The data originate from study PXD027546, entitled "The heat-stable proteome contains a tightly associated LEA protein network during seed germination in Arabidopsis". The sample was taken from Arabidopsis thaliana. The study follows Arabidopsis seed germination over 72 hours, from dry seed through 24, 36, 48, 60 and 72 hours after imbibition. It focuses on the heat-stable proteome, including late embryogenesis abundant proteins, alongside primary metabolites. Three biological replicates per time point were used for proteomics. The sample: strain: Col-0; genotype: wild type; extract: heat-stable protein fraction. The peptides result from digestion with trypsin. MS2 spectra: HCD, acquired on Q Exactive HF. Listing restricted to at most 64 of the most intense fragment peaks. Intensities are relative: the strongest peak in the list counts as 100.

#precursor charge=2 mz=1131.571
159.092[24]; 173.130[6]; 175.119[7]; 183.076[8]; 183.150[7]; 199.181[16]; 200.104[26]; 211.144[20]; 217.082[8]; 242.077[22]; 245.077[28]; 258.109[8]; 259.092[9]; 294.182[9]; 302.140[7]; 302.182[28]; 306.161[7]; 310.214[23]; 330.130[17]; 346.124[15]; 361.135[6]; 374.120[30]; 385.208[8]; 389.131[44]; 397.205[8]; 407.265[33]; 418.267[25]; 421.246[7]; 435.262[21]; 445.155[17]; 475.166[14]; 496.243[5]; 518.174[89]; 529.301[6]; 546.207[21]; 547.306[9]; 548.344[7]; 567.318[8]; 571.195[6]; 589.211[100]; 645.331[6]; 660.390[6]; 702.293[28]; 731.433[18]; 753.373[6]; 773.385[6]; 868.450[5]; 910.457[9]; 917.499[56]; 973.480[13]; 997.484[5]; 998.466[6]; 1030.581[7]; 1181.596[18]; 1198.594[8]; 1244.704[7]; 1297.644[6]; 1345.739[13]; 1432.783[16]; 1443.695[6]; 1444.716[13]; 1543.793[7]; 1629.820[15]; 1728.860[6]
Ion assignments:
y4+: 418.267
y5+ +E: 547.306
y6+ +L: 660.390
y7+ +A: 731.433
y9+ +GE: 917.499
y10+ +I: 1030.581
y12+ +IT: 1244.704
y13+ +T: 1345.739
y14+ +S: 1432.783
b3+ +(+43.01)-TDE: 389.131
b4+ +E: 518.174
b5+ +A: 589.211
b6+ +L: 702.293
y5-H2O+: 529.301
y15-NH3+: 1543.793
b2-H2O+: 242.077
b5-H2O+: 571.195
a3+: 361.135
internal DE-CO: 217.082
internal DE: 245.077
internal GEA: 258.109
internal EE: 259.092
internal EEA: 330.130
internal DEE: 374.120
internal ALEA: 385.208
internal DEEA: 445.155
Candidate peptides: {"(+43.01)-TDEEALQSTITIGEALEATVK": "probable, 90%"}
Backbone bonds with an ion: 13 of 20; Residues the ladder does not order: T1-E3, I10-T11, G13-E14, A18-K21